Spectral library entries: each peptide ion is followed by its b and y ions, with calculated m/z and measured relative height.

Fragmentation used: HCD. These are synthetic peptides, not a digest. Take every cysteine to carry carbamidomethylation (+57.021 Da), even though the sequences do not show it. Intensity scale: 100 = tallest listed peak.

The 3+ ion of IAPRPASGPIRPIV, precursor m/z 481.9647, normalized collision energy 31
219.645 9 b4 2+
242.666 11 y4 2+
268.171 11 b5 2+
303.690 3 b6 2+
347.206 1 b7 2+
347.734 5 y6 2+
375.716 1 b8 2+
424.243 2 b9 2+
438.282 16 b4
484.324 100 y4
597.408 6 y5
606.372 19 b6
693.404 9 b7
694.461 23 y6
750.426 29 b8
838.515 12 y8
909.552 3 y9
960.562 1 b10

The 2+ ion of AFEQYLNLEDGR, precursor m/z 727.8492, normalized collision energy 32
175.119 4 y1
219.113 55 b2
232.140 47 y2
347.167 21 y3
348.155 16 b3
408.714 1 y7 2+
476.214 39 b4
589.294 31 y5
639.277 9 b5
703.337 84 y6
752.361 2 b6
816.421 93 y7
979.484 100 y8
1107.543 42 y9
1108.531 8 b9
1236.585 32 y10

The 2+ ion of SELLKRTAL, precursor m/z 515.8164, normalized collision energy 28
132.102 19 y1
203.139 5 y2
217.082 84 b2
330.166 54 b3
351.237 9 y6 2+
364.227 3 b6 2+
407.779 100 y7 2+
414.751 7 b7 2+
443.250 7 b4
450.269 30 b8 2+
460.288 23 y4
472.300 22 y8 2+
588.383 73 y5
701.467 79 y6
727.446 5 b6
814.551 61 y7
899.531 6 b8

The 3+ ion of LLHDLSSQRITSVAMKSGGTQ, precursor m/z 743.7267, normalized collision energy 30
147.076 59 y1
227.175 9 b2
248.124 12 y2
364.234 56 b3
449.199 16 y5
479.261 25 b4
525.788 9 b9 2+
577.294 19 y6
582.330 6 b10 2+
592.345 12 b5
632.854 9 b11 2+
676.370 12 b12 2+
679.377 6 b6
708.334 16 y7
725.904 6 b13 2+
732.385 19 y14 2+
761.423 22 b14 2+
775.901 16 y15 2+
779.372 22 y8
819.417 47 y16 2+
826.943 6 b15 2+
875.959 53 y17 2+
878.440 9 y9
933.473 100 y18 2+
965.472 6 y10
1002.002 47 y19 2+
1066.520 6 y11

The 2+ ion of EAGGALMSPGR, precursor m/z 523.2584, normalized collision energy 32
175.119 5 y1
201.087 10 b2
232.140 2 y2
258.108 2 b3
315.130 3 b4
329.193 29 y3
330.679 2 y6 2+
386.167 6 b5
416.225 68 y4
499.251 2 b6
547.266 100 y5
660.350 64 y6
731.387 15 y7
788.408 11 y8
845.430 44 y9
916.467 3 y10

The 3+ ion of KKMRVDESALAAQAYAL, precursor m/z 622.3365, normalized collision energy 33
129.102 42 b2 2+
132.102 40 y1
203.139 41 y2
257.197 1 b2
366.202 3 y3
487.758 1 b8 2+
523.277 14 b9 2+
579.819 44 b10 2+
615.337 100 b11 2+
650.856 67 b12 2+
707.372 1 y7
714.885 50 b13 2+
750.404 65 b14 2+
758.434 1 b6
831.935 9 b15 2+
867.454 4 b16 2+
1045.546 4 b9
1158.630 3 b10
1229.667 3 b11
1300.704 3 b12

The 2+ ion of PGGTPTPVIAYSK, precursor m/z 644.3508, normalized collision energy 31
147.113 43 y1
155.081 49 b2
212.103 47 b3
234.145 20 y2
313.151 48 b4
397.208 13 y3
468.245 19 y4
511.251 9 b6
581.329 11 y5
608.304 8 b7
777.451 37 y7
975.551 100 y9
1133.620 8 y11
1190.642 30 y12

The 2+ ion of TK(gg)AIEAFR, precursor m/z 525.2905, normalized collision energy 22
175.119 6 y1
322.187 4 y2
344.193 42 b2
393.224 12 y3
415.230 17 b3
474.767 15 y7 2+
522.267 19 y4
528.314 12 b4
635.351 24 y5
657.357 6 b5
706.388 100 y6
728.394 4 b6
875.462 5 b7

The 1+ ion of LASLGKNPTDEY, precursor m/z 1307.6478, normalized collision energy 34
182.081 3 y1
185.128 32 b2
272.160 85 b3
311.124 3 y2
385.245 11 b4
426.151 4 y3
442.266 16 b5
527.198 4 y4
570.361 23 b6
624.251 66 y5
684.404 100 b7
738.294 11 y6
781.457 5 b8
866.389 7 y7
882.504 2 b9
923.411 10 y8
997.531 6 b10
1036.495 2 y9
1123.527 4 y10
1126.574 4 b11

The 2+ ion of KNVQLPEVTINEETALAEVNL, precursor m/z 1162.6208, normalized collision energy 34
132.102 2 y1
243.145 6 b2
246.145 33 y2
342.214 11 b3
345.213 12 y3
470.272 16 b4
474.256 4 y4
545.293 4 y5
583.356 100 b5
618.851 4 b11 2+
683.372 16 b12 2+
747.894 8 b13 2+
798.417 11 b14 2+
809.452 15 b7
833.936 11 b15 2+
890.478 4 b16 2+
908.520 33 b8
925.997 4 b17 2+
1009.568 16 b9
1122.652 18 b10
1236.695 7 b11